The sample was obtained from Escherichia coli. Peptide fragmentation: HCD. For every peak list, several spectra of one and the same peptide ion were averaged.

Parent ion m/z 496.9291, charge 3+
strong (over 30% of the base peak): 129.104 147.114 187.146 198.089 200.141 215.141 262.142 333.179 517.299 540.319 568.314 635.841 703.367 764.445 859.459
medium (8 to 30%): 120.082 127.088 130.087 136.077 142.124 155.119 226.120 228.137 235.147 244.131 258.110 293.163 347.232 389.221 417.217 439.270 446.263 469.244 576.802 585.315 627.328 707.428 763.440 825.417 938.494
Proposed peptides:
- ITLNM(cam)GVGEAIADK (98%)
Monoisotopic mass: 1487.7654 Da
Bonds covered: 8 of 13
Protein match: Large ribosomal subunit protein uL5 (rplE, P62399)
Taxon: Escherichia coli
Fragment ions: y(1)-18 at 129.104, y(1)-17 at 130.087, y(1) at 147.114, a(2) at 187.146, internal LN-28 at 200.141, b(2) at 215.141, internal LN at 228.137, y(2)-18 at 244.131, internal GEA at 258.110, y(2) at 262.142, y(3) at 333.179, y(4) at 446.263, y(5) at 517.299, y(7) at 703.367, y(9) at 859.459